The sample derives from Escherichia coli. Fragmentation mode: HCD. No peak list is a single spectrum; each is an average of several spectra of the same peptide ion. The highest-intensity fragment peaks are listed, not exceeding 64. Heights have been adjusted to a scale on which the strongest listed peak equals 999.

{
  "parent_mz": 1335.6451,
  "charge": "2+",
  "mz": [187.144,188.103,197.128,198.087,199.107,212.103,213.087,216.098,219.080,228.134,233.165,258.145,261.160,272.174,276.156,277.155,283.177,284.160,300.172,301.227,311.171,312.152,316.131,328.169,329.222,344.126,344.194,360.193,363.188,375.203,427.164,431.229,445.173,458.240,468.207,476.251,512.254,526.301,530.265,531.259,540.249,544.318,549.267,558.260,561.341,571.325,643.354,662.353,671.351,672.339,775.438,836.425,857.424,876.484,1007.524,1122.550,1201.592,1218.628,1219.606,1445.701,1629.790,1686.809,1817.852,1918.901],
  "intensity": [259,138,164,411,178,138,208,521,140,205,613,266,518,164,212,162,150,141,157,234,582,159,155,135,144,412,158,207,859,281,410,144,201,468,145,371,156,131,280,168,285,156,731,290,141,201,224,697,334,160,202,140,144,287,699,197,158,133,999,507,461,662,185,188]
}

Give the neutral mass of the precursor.
2669.276 Da, calculated as (m/z − 1.00728) × 2.

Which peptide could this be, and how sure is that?
FLNTLYTMGPSPEPN[Deamidated]MTILWSEK
Assignment confidence: high, 99%

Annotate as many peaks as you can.
1219.606: y10
363.188: y3
549.267: y4
1007.524: y8
662.353: y5
1686.809: y15
233.165: a2
216.098: int NT
261.160: b2
1445.701: y12
458.240: b4-H2O
1629.790: y14
344.126: int PN[Deamidated]M
198.087: int NT-H2O
476.251: b4
671.351: int PN[Deamidated]MTIL
558.260: int PN[Deamidated]MTI
876.484: y7
375.203: b3
258.145: y2-H2O
276.156: y2
213.087: int PN[Deamidated]
228.134: int LN
775.438: y6
571.325: b5-H2O
445.173: int PN[Deamidated]MT
1122.550: y9
1918.901: y17
1817.852: y16
531.259: y4-H2O
272.174: int LW-CO
277.155: int LY
1201.592: y10-H2O
300.172: int LW
836.425: b7-NH3
188.103: int NT-CO

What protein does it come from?
Formate acetyltransferase 1 (pflB, P09373), residues 357 to 379.